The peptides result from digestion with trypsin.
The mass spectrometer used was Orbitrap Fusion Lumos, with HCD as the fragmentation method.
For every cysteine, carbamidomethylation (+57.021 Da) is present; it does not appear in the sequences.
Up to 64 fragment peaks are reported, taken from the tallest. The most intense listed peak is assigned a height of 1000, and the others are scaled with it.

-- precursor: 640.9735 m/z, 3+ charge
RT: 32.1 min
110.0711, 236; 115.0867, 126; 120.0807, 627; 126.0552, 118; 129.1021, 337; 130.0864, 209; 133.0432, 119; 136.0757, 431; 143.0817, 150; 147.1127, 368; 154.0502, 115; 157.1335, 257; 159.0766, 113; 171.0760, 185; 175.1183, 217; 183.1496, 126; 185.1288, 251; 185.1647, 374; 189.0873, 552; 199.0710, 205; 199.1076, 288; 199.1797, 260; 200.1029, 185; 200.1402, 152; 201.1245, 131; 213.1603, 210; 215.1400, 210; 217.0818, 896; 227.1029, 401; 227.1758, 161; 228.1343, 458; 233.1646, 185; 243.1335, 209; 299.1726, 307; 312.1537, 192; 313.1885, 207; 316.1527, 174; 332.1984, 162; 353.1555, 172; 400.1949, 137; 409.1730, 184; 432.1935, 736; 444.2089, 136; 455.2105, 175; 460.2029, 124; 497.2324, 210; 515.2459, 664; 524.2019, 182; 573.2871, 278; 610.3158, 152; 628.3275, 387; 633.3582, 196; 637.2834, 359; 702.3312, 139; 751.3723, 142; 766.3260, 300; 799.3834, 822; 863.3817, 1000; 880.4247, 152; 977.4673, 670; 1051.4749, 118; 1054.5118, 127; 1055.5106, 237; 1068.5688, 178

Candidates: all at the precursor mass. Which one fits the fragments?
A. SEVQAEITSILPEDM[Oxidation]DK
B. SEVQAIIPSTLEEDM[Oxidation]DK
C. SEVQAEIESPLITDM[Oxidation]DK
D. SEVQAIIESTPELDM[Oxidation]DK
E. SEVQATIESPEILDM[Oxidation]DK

Choose D, SEVQAIIESTPELDM[Oxidation]DK.

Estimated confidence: secure
Peak labels: y1+ at 147.1127 | y3+ at 409.1730 | y4+ at 524.2019 | y5+ at 637.2834 | y6+ at 766.3260 | y7+ at 863.3817 | y7++ at 432.1935 | b2+ at 217.0818 | b3+ at 316.1527 | b4+ at 444.2089 | b5+ at 515.2459 | b6+ at 628.3275 | y1-H2O+ at 129.1021 | y1-NH3+ at 130.0864 | y4-CH4SO+ at 460.2029 | y5-CH4SO+ at 573.2871 | y6-CH4SO+ at 702.3312 | y7-CH4SO+ at 799.3834 | y7-CH4SO++ at 400.1949 | b2-H2O+ at 199.0710 | b5-H2O+ at 497.2324 | b6-H2O+ at 610.3158 | a2+ at 189.0873 | internal-VQA at 299.1726 | internal-QAI at 313.1885 | internal-PELD at 455.2105